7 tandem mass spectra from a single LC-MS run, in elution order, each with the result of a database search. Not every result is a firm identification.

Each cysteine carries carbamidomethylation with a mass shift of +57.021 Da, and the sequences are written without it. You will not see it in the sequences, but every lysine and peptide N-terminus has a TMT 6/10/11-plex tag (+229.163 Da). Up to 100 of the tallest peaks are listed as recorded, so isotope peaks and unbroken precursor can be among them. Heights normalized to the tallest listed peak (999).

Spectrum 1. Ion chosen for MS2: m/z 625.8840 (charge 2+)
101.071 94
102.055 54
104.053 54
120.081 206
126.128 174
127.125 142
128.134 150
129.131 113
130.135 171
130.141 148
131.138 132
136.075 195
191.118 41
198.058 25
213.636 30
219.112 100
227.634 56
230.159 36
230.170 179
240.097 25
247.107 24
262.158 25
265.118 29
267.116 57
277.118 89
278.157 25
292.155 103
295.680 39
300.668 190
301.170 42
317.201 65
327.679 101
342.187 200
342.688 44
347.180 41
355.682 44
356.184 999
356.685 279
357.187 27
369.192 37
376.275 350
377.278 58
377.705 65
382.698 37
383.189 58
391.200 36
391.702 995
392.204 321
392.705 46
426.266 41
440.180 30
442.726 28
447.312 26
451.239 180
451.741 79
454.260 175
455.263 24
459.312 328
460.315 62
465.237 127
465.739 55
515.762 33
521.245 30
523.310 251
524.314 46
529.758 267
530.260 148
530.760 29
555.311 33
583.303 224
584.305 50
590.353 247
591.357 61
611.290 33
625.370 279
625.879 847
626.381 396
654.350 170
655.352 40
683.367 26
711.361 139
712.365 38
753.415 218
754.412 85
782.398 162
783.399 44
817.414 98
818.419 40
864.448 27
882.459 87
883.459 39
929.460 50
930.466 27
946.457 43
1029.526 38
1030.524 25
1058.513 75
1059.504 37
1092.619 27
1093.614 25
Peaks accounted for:
126.128	reporter
127.125	reporter
128.134	reporter
129.131	reporter
130.135	reporter
130.141	reporter
131.138	reporter
230.170	tag ion
376.275	y1
377.278	y1 13C
625.879	precursor++
626.381	precursor++ 13C
Suggested sequence: TTCLAVK, 90%
Looks chimeric with: SHEQAFEYMM(+15.99)K [z=3] - b2 454.260, y2 523.310, b3 583.303, y3 654.350, b4 711.361, b5 782.398, y4 817.414, y5 946.457, b7 1058.513

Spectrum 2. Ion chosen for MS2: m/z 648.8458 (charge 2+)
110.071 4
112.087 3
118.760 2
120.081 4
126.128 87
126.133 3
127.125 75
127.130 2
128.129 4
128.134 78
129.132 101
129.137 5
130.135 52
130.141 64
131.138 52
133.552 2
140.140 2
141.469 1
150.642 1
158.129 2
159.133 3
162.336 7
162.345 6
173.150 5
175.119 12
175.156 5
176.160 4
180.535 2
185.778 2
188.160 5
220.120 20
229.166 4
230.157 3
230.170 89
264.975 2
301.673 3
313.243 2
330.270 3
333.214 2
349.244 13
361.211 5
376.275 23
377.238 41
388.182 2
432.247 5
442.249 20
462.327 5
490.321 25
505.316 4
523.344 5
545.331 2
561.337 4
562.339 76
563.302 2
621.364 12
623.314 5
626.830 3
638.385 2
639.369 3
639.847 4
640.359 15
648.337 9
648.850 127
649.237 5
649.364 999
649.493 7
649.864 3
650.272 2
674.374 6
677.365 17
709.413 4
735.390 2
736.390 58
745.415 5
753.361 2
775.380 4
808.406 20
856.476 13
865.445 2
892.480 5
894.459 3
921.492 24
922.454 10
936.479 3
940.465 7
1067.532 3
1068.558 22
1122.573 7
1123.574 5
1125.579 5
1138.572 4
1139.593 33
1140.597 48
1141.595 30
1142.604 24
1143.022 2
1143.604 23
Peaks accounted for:
112.087	R-NH3 immonium
120.081	F immonium
126.128	reporter
126.133	reporter
127.125	reporter
127.130	reporter
128.129	reporter
128.134	reporter
129.132	reporter
129.137	reporter
130.135	reporter
130.141	reporter
131.138	reporter
175.119	y1
230.170	tag ion
333.214	a1
361.211	b1
388.182	y3-NH3
432.247	b2
545.331	b3
623.314	y5
674.374	b4
745.415	b5
865.445	y7
892.480	b6
936.479	y8
1122.573	b8
1123.574	b8 13C
Suggested sequence: MAIEAFTER, 90%
Looks chimeric with: FLMDGEK [z=2] - y1 376.275, b2 490.321, y2 505.316, y3 562.339, b3 621.364, y4 677.365, b4 736.390, y5 808.406, y6 921.492, b6 922.454

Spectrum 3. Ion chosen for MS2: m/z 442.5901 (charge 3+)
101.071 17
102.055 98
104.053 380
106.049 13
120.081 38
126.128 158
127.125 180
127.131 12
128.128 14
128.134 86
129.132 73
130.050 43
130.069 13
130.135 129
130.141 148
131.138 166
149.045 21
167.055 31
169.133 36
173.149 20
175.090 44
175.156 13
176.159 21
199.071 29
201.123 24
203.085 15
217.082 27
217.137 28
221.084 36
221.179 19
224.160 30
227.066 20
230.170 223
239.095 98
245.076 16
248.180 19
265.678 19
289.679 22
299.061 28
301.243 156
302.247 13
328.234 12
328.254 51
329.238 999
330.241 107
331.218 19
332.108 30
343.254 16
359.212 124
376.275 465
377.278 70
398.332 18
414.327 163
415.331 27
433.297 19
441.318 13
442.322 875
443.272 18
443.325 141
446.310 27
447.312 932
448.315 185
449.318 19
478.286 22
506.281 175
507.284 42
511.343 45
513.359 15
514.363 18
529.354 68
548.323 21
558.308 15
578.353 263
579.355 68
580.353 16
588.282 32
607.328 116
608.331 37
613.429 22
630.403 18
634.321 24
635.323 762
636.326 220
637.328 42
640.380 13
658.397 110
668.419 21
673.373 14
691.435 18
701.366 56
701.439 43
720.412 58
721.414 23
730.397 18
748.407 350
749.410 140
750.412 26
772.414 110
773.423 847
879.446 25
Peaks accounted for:
102.055	E immonium
104.053	M immonium
120.081	F immonium
126.128	reporter
127.125	reporter
127.131	reporter
128.128	reporter
128.134	reporter
129.132	reporter
130.135	reporter
130.141	reporter
131.138	reporter
175.090	internal-MA-CO
203.085	internal-MA
224.160	y2++
230.170	tag ion
289.679	y3++
331.218	a1
359.212	b1
376.275	y1
377.278	y1 13C
447.312	y2
448.315	y2 13C
449.318	y2 13C2
478.286	a2
506.281	b2
507.284	b2 13C
578.353	y3
579.355	y3 13C
607.328	a3
608.331	a3 13C
635.323	b3
636.326	b3 13C
637.328	b3 13C2
691.435	y4
720.412	a4
721.414	a4 13C
730.397	b4-H2O
748.407	b4
749.410	b4 13C
750.412	b4 13C2
879.446	b5
Suggested sequence: EFELMAK, 99%

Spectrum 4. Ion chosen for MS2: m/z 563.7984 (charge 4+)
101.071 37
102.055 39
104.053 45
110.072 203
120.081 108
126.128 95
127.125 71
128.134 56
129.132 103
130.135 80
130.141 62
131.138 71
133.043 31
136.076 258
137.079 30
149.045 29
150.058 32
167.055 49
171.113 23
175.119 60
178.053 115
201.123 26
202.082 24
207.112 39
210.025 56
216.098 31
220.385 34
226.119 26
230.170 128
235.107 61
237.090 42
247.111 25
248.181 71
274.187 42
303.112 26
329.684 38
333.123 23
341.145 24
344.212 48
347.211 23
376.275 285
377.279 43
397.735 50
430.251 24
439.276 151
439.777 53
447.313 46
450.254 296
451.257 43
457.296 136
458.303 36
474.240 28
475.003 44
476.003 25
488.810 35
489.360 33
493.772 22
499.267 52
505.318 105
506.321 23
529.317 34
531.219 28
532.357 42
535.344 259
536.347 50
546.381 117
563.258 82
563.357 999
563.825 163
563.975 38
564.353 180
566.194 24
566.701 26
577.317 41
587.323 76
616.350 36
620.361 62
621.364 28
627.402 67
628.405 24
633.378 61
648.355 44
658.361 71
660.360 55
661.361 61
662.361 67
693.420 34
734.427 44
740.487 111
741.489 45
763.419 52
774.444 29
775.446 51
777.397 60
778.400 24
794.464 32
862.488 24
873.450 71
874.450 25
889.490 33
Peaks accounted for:
101.071	Q immonium
102.055	E immonium
104.053	M immonium
126.128	reporter
127.125	reporter
128.134	reporter
129.132	reporter
130.135	reporter
130.141	reporter
131.138	reporter
133.043	C(cam) immonium
230.170	tag ion
376.275	y1
377.279	y1 13C
474.240	b2
505.318	y2
506.321	y2 13C
587.323	b3
616.350	y3-NH3
633.378	y3
658.361	b4
734.427	y4
873.450	b6
874.450	b6 13C
Suggested sequence: DELASQIVAACMTQEK, 99%

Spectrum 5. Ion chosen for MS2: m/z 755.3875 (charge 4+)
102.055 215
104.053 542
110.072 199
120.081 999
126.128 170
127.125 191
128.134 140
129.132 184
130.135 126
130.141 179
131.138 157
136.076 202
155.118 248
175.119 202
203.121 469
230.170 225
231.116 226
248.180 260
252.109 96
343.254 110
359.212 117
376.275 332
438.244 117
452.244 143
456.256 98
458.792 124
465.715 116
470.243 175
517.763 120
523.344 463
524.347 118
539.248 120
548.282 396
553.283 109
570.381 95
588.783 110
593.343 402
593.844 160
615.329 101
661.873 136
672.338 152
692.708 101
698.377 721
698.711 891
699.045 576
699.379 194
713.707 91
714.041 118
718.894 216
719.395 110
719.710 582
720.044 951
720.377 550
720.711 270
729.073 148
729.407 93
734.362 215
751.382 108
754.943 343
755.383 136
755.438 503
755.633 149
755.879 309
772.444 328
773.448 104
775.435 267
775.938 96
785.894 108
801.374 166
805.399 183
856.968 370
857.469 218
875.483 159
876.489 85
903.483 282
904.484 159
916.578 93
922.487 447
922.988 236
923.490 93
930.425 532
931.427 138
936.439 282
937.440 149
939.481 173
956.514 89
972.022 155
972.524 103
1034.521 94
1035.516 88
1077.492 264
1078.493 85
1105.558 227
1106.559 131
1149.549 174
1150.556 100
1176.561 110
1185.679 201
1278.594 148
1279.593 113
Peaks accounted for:
102.055	E immonium
104.053	M immonium
126.128	reporter
127.125	reporter
128.134	reporter
129.132	reporter
130.135	reporter
130.141	reporter
131.138	reporter
136.076	Y immonium
175.119	y1
230.170	tag ion
343.254	b1
438.244	y4-H2O
456.256	y4
755.383	precursor++++
755.633	precursor++++ 13C
755.879	precursor++++ 13C2
Suggested sequence: IAGDM(+15.99)VETQVMVLPGQSPATYEPSPR, 30%; else IAGDMVETQVM(+15.99)VLPGQSPATYEPSPR, 15%
Too few site-determining ions to place the modification firmly.

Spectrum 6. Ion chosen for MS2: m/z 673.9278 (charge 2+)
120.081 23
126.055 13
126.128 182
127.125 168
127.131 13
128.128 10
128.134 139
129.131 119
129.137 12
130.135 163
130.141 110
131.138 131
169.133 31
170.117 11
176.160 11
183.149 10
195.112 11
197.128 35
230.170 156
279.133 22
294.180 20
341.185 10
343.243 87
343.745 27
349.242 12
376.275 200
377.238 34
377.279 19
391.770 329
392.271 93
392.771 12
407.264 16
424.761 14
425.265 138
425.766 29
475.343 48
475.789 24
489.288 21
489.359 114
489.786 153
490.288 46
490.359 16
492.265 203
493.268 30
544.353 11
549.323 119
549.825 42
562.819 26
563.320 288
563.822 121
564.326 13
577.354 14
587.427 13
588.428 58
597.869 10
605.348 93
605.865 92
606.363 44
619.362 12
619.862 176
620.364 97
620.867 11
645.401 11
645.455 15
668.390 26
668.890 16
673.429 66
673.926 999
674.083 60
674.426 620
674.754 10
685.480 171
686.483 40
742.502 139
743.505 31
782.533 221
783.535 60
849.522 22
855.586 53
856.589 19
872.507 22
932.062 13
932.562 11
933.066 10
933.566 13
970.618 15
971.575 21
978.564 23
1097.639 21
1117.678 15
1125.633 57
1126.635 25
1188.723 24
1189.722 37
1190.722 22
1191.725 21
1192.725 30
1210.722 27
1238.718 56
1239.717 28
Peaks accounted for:
120.081	F immonium
126.128	reporter
127.125	reporter
127.131	reporter
128.128	reporter
128.134	reporter
129.131	reporter
129.137	reporter
130.135	reporter
130.141	reporter
131.138	reporter
230.170	tag ion
349.242	a1
376.275	y1
377.238	b1
377.279	y1 13C
475.343	y2
492.265	b2
493.268	b2 13C
577.354	a3
588.428	y3
605.348	b3
645.455	y4
673.926	precursor++
674.426	precursor++ 13C
742.502	y5
743.505	y5 13C
855.586	y6
856.589	y6 13C
872.507	b6
970.618	y7
971.575	b7
Suggested sequence: FDLPGLVK, 99%
Looks chimeric with: KFDEFLPPVIK [z=3] - y2 489.359, y4 685.480, y5 782.533, b3 849.522, b4 978.564, b5 1125.633, b6 1238.718

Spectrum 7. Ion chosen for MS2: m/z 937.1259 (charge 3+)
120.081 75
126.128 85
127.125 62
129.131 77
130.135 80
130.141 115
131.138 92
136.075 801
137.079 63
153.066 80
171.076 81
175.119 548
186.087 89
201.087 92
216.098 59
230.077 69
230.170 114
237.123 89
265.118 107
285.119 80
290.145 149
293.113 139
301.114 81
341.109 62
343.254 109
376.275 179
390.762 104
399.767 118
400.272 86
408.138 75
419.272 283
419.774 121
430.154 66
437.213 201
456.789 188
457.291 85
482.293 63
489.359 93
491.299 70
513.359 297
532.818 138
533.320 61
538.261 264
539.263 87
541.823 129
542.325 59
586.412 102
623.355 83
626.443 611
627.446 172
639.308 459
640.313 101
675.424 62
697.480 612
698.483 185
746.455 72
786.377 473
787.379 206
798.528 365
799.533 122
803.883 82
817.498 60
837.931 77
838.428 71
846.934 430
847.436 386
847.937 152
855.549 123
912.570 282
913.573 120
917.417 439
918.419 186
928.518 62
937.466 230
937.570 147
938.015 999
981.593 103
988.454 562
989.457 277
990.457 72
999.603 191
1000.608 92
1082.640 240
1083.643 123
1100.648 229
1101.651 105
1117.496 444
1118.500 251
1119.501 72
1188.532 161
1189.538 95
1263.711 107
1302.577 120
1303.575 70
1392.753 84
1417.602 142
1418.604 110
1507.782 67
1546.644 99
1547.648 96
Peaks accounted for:
120.081	F immonium
126.128	reporter
127.125	reporter
129.131	reporter
130.135	reporter
130.141	reporter
131.138	reporter
136.075	Y immonium
137.079	Y immonium 13C
175.119	y1
186.087	internal-NA
201.087	internal-AE
216.098	internal-TGG
230.077	internal-DN
230.170	tag ion
237.123	internal-TY-CO
265.118	internal-TY
290.145	y2
293.113	internal-YE
301.114	internal-DNA
343.254	b1
408.138	internal-YED
430.154	internal-EDNA
437.213	y3
513.359	b3
538.261	y4
539.263	y4 13C
626.443	b4
627.446	b4 13C
639.308	y5
640.313	y5 13C
697.480	b5
698.483	b5 13C
786.377	y6
787.379	y6 13C
798.528	b6
799.533	b6 13C
855.549	b7
912.570	b8
913.573	b8 13C
917.417	y7
918.419	y7 13C
981.593	b9-H2O
988.454	y8
989.457	y8 13C
990.457	y8 13C2
999.603	b9
1000.608	b9 13C
1082.640	b10-H2O
1083.643	b10-H2O 13C
1100.648	b10
1101.651	b10 13C
1117.496	y9
1118.500	y9 13C
1119.501	y9 13C2
1188.532	y10
1189.538	y10 13C
1263.711	b11
1302.577	y11
1303.575	y11 13C
1392.753	b12
1417.602	y12
1418.604	y12 13C
1507.782	b13
1546.644	y13
1547.648	y13 13C
Suggested sequence: IGLIATGGSTYEDNAEAMFTTFDR, 99%

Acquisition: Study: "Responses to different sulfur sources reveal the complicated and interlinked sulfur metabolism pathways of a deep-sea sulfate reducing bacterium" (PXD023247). The biological source of the sample is Oceanidesulfovibrio marinus. Sample conditions: run type: fraction series; strain: CS1; material: cells. The protease used was trypsin. The instrument in this experiment was Q Exactive Plus; ions were fragmented by HCD.